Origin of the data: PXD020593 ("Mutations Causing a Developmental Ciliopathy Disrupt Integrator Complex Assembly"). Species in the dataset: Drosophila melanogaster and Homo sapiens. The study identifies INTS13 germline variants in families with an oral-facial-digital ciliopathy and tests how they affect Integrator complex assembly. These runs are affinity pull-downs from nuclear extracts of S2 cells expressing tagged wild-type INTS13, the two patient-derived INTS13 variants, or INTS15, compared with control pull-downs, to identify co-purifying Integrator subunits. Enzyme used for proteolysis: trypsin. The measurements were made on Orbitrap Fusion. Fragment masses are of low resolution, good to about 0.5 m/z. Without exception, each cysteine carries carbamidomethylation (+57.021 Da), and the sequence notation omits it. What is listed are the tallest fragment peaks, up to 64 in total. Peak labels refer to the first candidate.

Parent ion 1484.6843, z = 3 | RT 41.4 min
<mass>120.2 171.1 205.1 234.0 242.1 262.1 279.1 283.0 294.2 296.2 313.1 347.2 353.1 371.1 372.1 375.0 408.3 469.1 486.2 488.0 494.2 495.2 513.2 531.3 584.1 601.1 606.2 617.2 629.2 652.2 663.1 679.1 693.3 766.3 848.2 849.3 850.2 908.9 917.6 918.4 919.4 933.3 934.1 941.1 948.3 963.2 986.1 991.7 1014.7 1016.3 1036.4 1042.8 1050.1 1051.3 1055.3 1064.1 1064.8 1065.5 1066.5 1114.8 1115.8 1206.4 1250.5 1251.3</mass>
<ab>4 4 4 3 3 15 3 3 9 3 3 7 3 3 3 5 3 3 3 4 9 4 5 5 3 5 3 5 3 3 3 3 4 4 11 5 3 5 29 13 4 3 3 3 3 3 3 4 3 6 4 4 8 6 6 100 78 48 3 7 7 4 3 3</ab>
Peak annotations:
371.1 y3
531.3 y4
848.2 y6
963.2 y7
1250.5 y10
917.6 y16++
1064.1 y19++
205.1 b2
262.1 b3
375.0 b4
353.1 y3-H2O
494.2 a5
849.3 y6 iso1
Candidate peptides:
1. GFGLFSSDELQDIDEQMLQATPPVPTNSLASLSDWMCHSK: highly likely
Chemical formula: C193H295N49O66S3
Explained intensity: 37%
Protein match: Integrator complex subunit 8 (IntS8, A1ZAK1)
Taxon: Drosophila melanogaster